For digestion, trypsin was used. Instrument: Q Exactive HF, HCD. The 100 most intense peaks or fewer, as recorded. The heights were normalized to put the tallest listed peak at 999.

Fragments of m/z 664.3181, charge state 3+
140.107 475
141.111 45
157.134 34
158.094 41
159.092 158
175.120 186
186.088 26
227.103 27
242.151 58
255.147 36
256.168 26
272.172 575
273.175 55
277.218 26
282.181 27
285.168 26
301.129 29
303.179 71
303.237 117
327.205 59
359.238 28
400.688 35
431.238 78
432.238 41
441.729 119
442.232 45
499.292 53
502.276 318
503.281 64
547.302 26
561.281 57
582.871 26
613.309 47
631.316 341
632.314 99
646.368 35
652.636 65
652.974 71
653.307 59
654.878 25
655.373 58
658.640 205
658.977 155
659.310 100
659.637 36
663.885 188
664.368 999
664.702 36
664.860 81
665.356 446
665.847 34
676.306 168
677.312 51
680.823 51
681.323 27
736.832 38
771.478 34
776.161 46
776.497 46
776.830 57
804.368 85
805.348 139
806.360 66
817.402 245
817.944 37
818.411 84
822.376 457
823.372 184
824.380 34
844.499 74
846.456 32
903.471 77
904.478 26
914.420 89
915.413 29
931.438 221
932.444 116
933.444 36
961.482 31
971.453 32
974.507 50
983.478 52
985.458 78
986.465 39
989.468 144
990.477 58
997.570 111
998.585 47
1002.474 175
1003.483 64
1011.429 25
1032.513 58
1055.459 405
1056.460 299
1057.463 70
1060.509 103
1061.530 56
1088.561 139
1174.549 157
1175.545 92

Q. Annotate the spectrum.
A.
158.09	y_1-NH3
159.09	imm W
175.12	y_1
186.09	int AN
256.17	int K(+56.03)A
285.17	b_2
301.13	int NW
303.18	y_2
400.69	y_6-NH3^2
431.24	y_3
432.24	y_3 isotope
502.28	y_4
503.28	y_4 isotope
561.28	b_4
613.31	y_5-H2O
631.32	y_5
632.31	y_5 isotope
658.64	p-NH3^3
658.98	p-NH3^3 isotope
659.31	p-NH3^3 2nd isotope
676.31	b_5
677.31	b_5 isotope
680.82	b_10^2
681.32	b_10^2 isotope
736.83	b_11-NH3^2
805.35	b_6
817.40	y_6
818.41	y_6 isotope
914.42	y_7-NH3
931.44	y_7
932.44	y_7 isotope
933.44	y_7 2nd isotope
961.48	a_7
971.45	b_7-H2O
985.46	y_8-NH3
986.47	y_8-NH3 isotope
989.47	b_7
990.48	b_7 isotope
1002.47	y_8
1003.48	y_8 isotope
1032.51	a_8
1060.51	b_8
1174.55	b_9
1175.55	b_9 isotope

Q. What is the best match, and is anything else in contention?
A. RQFEDEK(+56.03)ANWEAQQR
Match confidence: 90%
Alternative assignments: none in contention

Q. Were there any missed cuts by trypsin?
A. missed=1; after R1.

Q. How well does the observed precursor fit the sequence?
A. A theoretical m/z of 664.3170 puts the error at +1.6 ppm.

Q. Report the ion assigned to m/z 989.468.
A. m/z 989.468 is identified as b_7, representing the first 7 residues (RQFEDEK), charge 1+.

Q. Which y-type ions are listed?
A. y1, y2, y3, y4, y5, y6, y7 and y8.